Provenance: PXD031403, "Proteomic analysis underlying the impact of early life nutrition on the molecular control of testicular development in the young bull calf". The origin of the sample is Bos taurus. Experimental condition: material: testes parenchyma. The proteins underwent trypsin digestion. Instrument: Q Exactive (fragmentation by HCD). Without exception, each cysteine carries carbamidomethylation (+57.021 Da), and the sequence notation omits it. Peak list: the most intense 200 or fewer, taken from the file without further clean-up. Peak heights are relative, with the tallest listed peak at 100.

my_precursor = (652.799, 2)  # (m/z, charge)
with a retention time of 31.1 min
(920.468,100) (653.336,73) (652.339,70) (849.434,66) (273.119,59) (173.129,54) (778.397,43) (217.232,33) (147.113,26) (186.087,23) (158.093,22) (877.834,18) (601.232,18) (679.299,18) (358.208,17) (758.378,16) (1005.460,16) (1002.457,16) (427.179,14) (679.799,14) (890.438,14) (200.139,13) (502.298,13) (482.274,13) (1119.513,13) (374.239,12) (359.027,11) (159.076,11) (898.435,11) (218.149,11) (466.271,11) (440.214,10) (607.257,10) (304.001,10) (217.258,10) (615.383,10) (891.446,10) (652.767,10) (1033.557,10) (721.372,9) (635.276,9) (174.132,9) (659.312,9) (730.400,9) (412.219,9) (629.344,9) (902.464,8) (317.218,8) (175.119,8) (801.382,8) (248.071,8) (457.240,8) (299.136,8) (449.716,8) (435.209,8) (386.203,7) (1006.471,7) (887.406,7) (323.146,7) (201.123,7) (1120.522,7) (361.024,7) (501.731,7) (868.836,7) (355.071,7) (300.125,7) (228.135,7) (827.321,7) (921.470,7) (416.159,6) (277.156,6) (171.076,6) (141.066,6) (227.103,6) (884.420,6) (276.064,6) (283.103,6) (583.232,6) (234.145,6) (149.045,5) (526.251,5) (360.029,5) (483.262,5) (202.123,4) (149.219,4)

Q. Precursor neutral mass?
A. 1303.583 Da. Working: subtract the proton mass 1.00728 from the m/z, then multiply by 2.

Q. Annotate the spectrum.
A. y(1) = 147.113; y(3) = 374.239; y(4) = 502.298; y(5) = 615.383; y(7) = 890.438; y(8) = 1005.460; y(9) = 1119.513; b(2) = 186.087; b(3)-NH3 = 283.103; a(2) = 158.093; y(7) 13C = 891.446; y(8) 13C = 1006.471; y(9) 13C = 1120.522

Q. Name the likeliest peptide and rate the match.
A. NANDCDIQNLK 0.99

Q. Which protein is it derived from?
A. SRSF protein kinase 1 (SRPK1, A0AAA9T593), residues 434 to 444.

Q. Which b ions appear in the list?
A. b2.

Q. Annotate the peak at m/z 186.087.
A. That peak, m/z 186.087, is b(2): the first 2 residues (NA), charge 1+.

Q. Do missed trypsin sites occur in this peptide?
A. The peptide contains none.